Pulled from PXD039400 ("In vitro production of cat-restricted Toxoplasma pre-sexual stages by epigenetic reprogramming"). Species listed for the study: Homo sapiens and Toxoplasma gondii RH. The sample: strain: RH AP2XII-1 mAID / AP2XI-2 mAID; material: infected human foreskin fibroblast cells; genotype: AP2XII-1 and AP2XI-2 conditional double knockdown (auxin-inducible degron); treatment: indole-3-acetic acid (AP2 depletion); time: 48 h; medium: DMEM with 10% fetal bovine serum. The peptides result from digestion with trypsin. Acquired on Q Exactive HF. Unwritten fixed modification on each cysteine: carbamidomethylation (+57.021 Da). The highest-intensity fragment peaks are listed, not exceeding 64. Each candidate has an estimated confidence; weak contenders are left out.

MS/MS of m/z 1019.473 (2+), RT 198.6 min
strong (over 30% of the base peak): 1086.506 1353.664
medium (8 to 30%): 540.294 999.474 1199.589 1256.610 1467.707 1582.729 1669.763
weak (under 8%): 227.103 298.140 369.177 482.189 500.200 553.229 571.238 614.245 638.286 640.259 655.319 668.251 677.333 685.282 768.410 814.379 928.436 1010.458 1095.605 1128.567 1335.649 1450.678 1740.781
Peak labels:
* 227.10 = internal PE
* 298.14 = b3
* 369.18 = b4
* 500.20 = internal PEASD
* 540.29 = y4
* 553.23 = b6-H2O
* 571.24 = b6
* 614.25 = internal PEASDN
* 655.32 = y5
* 668.25 = b7-NH3
* 677.33 = y12++
* 685.28 = b7
* 768.41 = y6
* 928.44 = y7
* 999.47 = y8
* 1010.46 = parent-H2O++
* 1086.51 = y9
* 1199.59 = y10
* 1256.61 = y11
* 1335.65 = y12-H2O
* 1353.66 = y12
* 1450.68 = y13-NH3
* 1467.71 = y13
* 1582.73 = y14
* 1669.76 = y15
First choice: APEASDNPGLSACIDFFAR
Confidence: 99%
Mods: only the fixed ones; Explained intensity: 94%; Backbone bonds with an ion: 13 of 18; Source protein: glutamine--tRNA ligase (BN1205_007070, B6KTZ0); Position in protein: 131-149; Neutral mass: 2036.931 Da; Stretches of unproven order: A1-E3, F16-R19